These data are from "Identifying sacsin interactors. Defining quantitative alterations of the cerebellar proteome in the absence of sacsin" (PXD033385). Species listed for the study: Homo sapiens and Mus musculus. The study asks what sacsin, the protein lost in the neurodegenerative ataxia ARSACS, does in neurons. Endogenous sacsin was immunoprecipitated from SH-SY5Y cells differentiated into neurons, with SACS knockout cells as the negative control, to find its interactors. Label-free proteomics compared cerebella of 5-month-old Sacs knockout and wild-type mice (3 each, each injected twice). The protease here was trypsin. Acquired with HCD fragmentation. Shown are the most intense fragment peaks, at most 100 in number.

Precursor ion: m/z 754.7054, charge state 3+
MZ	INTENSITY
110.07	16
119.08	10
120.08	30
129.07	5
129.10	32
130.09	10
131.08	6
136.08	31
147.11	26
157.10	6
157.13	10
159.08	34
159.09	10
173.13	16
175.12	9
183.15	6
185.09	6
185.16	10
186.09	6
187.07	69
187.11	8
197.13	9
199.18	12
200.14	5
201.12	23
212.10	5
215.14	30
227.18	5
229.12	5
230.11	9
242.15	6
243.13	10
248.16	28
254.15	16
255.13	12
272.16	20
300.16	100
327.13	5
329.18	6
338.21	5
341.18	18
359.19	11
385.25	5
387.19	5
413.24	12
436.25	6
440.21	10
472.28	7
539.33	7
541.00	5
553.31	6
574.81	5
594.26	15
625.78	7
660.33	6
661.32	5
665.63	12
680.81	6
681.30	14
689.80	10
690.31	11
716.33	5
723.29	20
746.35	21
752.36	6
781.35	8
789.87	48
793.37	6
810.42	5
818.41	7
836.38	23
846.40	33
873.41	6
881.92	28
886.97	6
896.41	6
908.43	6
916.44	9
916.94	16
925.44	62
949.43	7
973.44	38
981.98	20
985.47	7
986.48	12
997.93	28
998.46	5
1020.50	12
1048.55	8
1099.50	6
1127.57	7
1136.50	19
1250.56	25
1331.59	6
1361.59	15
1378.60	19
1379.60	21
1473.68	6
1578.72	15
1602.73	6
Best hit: DALLSALSIQNYHLECNETK
Est. probability: 99%
Modified residues: none
Molecular formula: C97H156N26O34S
Share of listed intensity explained: 70%
Cleavages seen: 16 of 19
Neutral mass: 2261.094 Da
Interpreted peaks: [(110.07, "immonium H"), (129.10, "y1-H2O"), (130.09, "y1-NH3"), (136.08, "immonium Y"), (147.11, "y1"), (159.08, "a2"), (173.13, "internal-LS-CO"), (187.07, "b2"), (199.18, "internal-LL-CO"), (201.12, "internal-LS"), (215.14, "internal-LE-CO"), (227.18, "internal-LL"), (242.15, "internal-IQ"), (243.13, "internal-LE"), (248.16, "y2"), (272.16, "a3"), (300.16, "b3"), (329.18, "internal-SIQ"), (359.19, "y3-H2O"), (413.24, "b4"), (553.31, "b6-H2O"), (594.26, "y5"), (625.78, "y10++"), (680.81, "y11-H2O++"), (681.30, "y11-NH3++"), (689.80, "y11++"), (690.31, "y11++ isotope"), (723.29, "y6"), (746.35, "y12++"), (781.35, "y13-NH3++"), (789.87, "y13++"), (836.38, "y7"), (846.40, "y14++"), (873.41, "y15-NH3++"), (881.92, "y15++"), (916.44, "y16-H2O++"), (916.94, "y16-NH3++"), (925.44, "y16++"), (973.44, "y8"), (981.98, "y17++"), (1136.50, "y9"), (1250.56, "y10"), (1361.59, "y11-NH3"), (1378.60, "y11"), (1379.60, "y11 isotope"), (1473.68, "y12-H2O"), (1578.72, "y13")]